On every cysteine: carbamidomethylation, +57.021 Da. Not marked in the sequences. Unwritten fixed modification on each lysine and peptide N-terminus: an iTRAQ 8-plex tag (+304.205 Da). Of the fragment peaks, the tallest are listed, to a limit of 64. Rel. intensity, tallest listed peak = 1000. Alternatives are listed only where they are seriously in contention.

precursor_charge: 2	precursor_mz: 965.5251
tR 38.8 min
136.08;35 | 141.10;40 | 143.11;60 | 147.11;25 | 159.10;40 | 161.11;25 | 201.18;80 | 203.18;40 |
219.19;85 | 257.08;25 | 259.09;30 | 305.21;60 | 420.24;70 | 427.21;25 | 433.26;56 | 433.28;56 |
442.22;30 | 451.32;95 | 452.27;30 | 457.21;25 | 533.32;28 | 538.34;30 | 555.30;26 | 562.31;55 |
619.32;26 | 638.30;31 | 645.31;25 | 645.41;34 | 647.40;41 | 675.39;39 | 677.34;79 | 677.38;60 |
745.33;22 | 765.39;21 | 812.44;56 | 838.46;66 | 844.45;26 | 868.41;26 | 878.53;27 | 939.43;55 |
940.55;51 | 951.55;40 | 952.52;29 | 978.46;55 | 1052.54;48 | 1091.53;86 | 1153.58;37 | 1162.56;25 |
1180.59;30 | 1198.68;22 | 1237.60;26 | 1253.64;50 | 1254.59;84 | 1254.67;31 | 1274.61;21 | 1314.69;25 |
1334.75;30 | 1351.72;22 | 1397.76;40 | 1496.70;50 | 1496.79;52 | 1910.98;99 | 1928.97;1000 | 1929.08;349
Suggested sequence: DSMTEALQLWK (0.90)
Theoretical neutral mass: 1929.0491 Da
Share of listed intensity explained: 12%
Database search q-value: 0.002
Precursor neutral mass: 1929.036 Da
Fragment annotation:
136.08;35 (unassigned) | 141.10;40 (unassigned) | 143.11;60 (unassigned) | 147.11;25 (unassigned) | 159.10;40 (unassigned) | 161.11;25 (unassigned) | 201.18;80 (unassigned) | 203.18;40 (unassigned) |
219.19;85 (unassigned) | 257.08;25 (unassigned) | 259.09;30 (unassigned) | 305.21;60 (cleaved tag) | 420.24;70 (b1) | 427.21;25 (unassigned) | 433.26;56 (unassigned) | 433.28;56 (unassigned) |
442.22;30 (unassigned) | 451.32;95 (y1) | 452.27;30 (unassigned) | 457.21;25 (unassigned) | 533.32;28 (unassigned) | 538.34;30 (unassigned) | 555.30;26 (unassigned) | 562.31;55 (unassigned) |
619.32;26 (unassigned) | 638.30;31 (b3) | 645.31;25 (unassigned) | 645.41;34 (unassigned) | 647.40;41 (unassigned) | 675.39;39 (unassigned) | 677.34;79 (unassigned) | 677.38;60 (unassigned) |
745.33;22 (unassigned) | 765.39;21 (unassigned) | 812.44;56 (unassigned) | 838.46;66 (unassigned) | 844.45;26 (unassigned) | 868.41;26 (b5) | 878.53;27 (y4) | 939.43;55 (b6) |
940.55;51 (unassigned) | 951.55;40 (unassigned) | 952.52;29 (unassigned) | 978.46;55 (unassigned) | 1052.54;48 (b7) | 1091.53;86 (unassigned) | 1153.58;37 (unassigned) | 1162.56;25 (b8-H2O) |
1180.59;30 (b8) | 1198.68;22 (unassigned) | 1237.60;26 (unassigned) | 1253.64;50 (unassigned) | 1254.59;84 (unassigned) | 1254.67;31 (unassigned) | 1274.61;21 (unassigned) | 1314.69;25 (unassigned) |
1334.75;30 (unassigned) | 1351.72;22 (unassigned) | 1397.76;40 (unassigned) | 1496.70;50 (unassigned) | 1496.79;52 (unassigned) | 1910.98;99 (unassigned) | 1928.97;1000 (unassigned) | 1929.08;349 (unassigned)

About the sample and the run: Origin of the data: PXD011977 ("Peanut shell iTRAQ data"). The sample is from Arachis hypogaea. The sample: run type: fraction series; material: shell; extract: high-pH reversed-phase peptide fraction; itraq channels: mixed treatment conditions. The peptides come from proteins digested with trypsin. Instrument of acquisition: TripleTOF 5600.